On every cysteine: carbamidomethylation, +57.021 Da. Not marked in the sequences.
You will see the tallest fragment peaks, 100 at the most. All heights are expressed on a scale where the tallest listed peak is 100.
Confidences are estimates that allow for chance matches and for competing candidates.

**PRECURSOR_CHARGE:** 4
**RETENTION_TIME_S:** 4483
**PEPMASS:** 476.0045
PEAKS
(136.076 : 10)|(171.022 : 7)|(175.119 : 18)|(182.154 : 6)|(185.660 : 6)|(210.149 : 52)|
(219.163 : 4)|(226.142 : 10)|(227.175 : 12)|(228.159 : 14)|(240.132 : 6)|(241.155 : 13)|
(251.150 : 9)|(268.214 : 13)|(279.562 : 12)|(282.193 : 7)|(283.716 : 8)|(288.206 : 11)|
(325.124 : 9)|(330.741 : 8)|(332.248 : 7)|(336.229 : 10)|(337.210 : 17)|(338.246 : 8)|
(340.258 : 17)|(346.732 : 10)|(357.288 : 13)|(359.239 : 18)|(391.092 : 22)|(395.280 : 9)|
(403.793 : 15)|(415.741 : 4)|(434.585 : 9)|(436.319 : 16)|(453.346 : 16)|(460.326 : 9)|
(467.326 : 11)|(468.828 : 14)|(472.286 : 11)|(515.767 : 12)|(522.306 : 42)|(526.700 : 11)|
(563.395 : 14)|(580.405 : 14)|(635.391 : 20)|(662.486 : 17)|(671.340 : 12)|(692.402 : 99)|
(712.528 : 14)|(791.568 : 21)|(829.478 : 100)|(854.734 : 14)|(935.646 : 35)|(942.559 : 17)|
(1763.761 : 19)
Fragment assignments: {"immonium Y": 136.08, "y1+": 175.12, "y2+": 288.21, "y3+": 359.24, "b3+": 391.09, "y4+": 522.31, "y5+": 635.39, "y6+": 692.40, "y7+": 829.48, "y8+": 942.56}
Candidate: CDDVEKLVLHGLYALR
Conf.: 0.99
PTMs: only the fixed ones; Bonds covered: 9 of 15; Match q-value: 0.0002; Measured neutral mass: 1899.989 Da; Residues whose order the peaks leave open: C1-D3, V4-V8

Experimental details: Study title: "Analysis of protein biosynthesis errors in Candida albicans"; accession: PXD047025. Taxon: Candida albicans. Sample conditions: strain: T0; genotype: wild type; material: cells; medium: YPD; time: exponential phase (OD 1.0-1.5). The protease here was trypsin. Spectrometer: Q Exactive.